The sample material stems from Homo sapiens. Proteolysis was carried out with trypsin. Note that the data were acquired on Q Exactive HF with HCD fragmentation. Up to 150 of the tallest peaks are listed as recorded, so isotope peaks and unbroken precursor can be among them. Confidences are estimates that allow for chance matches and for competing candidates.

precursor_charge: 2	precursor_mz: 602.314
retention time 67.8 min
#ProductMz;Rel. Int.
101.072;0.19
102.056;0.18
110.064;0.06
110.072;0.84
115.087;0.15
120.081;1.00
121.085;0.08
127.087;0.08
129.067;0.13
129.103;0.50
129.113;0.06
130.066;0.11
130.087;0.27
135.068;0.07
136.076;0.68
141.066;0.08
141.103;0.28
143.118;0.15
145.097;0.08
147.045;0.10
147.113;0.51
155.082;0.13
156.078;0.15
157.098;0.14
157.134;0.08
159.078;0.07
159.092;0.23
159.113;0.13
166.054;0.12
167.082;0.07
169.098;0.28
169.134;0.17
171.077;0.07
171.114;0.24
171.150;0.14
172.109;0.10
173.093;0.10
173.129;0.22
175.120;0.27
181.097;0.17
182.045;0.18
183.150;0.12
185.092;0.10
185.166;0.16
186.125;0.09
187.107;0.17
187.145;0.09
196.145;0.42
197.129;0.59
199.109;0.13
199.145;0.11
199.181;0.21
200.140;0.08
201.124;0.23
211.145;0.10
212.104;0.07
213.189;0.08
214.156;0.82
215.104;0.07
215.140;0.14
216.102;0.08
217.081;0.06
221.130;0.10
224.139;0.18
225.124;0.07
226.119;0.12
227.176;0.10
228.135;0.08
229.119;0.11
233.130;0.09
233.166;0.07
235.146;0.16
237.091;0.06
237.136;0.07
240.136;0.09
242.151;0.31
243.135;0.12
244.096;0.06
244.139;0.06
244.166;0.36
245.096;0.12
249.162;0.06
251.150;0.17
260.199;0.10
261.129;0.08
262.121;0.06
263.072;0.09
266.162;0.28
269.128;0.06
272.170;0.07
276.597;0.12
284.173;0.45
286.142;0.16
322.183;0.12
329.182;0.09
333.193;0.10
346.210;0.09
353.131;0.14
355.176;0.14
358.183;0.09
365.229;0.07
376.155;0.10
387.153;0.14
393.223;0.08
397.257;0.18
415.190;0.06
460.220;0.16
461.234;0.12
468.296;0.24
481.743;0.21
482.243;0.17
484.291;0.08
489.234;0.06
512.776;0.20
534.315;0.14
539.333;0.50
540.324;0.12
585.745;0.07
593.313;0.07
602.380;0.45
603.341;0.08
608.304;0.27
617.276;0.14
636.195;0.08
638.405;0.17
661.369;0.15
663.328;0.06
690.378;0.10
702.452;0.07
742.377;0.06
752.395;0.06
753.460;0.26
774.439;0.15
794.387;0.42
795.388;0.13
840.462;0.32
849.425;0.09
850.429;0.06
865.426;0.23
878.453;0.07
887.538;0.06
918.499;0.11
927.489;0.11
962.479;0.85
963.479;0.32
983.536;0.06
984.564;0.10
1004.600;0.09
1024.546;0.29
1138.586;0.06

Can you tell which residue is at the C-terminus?
K, that is, lysine.

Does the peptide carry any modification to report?
Nope.

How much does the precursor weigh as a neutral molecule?
The expression (m/z − 1.00728) × 2 evaluates to 1202.613 Da.

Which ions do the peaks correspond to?
y(1)	147.113
y(3)	346.210
y(4)	461.234
y(5)	608.304
y(6)	794.387
y(7)	865.426
y(8)	962.479
y(8)²⁺	481.743
b(2)	242.151
y(1)-H2O	129.103
y(1)-NH3	130.087
y(2)-H2O	200.140
y(2)-NH3	201.124
y(3)-NH3	329.182
b(2)-H2O	224.139
b(2)-NH3	225.124
a(1)	101.072
a(2)	214.156
prec-H2O²⁺	593.313
int. PAW	355.176
int. PAWFD	617.276
Imm-F	120.081
Imm-W	159.092
Imm-F isotope	121.085
y(8)²⁺ isotope	482.243
y(6) isotope	795.388
y(8) isotope	963.479

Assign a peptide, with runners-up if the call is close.
QLPAWFDQAK, probability 0.99